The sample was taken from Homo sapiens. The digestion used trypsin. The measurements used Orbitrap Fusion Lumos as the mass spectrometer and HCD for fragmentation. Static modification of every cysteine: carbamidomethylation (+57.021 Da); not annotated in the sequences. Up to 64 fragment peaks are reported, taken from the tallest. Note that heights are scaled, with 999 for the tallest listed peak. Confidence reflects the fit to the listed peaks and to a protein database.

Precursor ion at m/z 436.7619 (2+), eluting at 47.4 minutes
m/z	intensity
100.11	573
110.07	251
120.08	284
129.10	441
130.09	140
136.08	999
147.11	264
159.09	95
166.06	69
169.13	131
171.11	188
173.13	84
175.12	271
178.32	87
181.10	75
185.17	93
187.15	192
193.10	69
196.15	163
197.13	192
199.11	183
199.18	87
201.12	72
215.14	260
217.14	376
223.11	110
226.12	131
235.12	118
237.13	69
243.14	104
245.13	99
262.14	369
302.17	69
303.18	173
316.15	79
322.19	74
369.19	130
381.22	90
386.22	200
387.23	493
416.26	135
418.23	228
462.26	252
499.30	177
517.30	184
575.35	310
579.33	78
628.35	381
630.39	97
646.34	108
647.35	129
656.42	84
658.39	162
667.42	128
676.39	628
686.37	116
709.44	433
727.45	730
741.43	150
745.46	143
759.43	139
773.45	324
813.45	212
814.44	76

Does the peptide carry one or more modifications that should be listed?
Yes. To report: deamidation on N7.

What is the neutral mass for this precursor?
Using (m/z − 1.00728) × 2, the mass is 871.509 Da.

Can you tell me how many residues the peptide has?
A total of 8 residues.

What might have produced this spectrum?
- VPTISIN[Deamidated]K [99%]

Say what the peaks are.
y6: 676.39
y7++: 387.23
y1-H2O: 129.10
y2: 262.14
y7: 773.45
y5: 575.35
y1: 147.11
y4: 462.26
b2: 197.13
y6-H2O: 658.39
y1-NH3: 130.09
a2: 169.13
int. SIN[Deamidated]: 316.15
int. TIS: 302.17

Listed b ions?
b2.

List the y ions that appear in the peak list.
y1, y2, y4, y5, y6 and y7.

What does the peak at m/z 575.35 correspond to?
m/z 575.35, ion y5, the last 5 residues (ISINK), charge 1+.